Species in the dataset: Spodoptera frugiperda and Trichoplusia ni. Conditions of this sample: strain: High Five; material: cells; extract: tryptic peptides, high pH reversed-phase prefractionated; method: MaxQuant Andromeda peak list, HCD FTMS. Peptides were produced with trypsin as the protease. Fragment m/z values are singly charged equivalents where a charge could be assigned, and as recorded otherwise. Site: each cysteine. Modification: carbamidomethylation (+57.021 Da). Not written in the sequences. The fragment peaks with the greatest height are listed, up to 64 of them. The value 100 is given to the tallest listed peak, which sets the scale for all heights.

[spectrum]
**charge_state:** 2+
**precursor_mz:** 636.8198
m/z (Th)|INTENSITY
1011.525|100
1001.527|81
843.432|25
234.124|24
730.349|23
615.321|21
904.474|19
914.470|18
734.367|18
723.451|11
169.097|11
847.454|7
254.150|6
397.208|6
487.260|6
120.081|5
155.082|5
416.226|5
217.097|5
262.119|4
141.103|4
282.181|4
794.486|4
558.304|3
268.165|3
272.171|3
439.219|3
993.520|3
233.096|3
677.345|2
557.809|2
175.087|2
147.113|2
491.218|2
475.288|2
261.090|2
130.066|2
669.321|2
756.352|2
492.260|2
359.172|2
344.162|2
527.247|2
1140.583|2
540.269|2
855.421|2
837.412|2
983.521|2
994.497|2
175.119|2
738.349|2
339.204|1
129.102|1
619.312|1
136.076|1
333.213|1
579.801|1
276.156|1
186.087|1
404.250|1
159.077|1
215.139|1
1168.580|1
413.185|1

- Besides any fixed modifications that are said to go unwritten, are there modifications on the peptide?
  None.

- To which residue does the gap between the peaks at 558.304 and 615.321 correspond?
  Subtraction gives 57.017, which matches the residue mass of glycine (G) (57.021).

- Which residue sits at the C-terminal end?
  Arginine (R)

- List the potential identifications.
  NFPALDGAAGPSR [near certain]

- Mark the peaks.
  y1 175.119
y4 416.226
y5 487.260
y6 558.304
y7 615.321
y8 730.349
y9 843.432
y10 914.470
y11 1011.525
y12++ 579.801
b2 262.119
b3 359.172
y11-H2O 993.520
y11-NH3 994.497
y12-H2O 1140.583
b4-NH3 413.185
a2 234.124
int. PA-CO 141.103
int. GP 155.082
int. PA 169.097
int. PAL 282.181
int. PALD 397.208
Imm-F 120.081

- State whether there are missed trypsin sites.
  None.

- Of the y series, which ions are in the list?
  y1, y4, y5, y6, y7, y8, y9, y10, y11 and y12.

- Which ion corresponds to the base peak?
  It is y11 at m/z 1011.525: the last 11 residues (PALDGAAGPSR), charge 1+.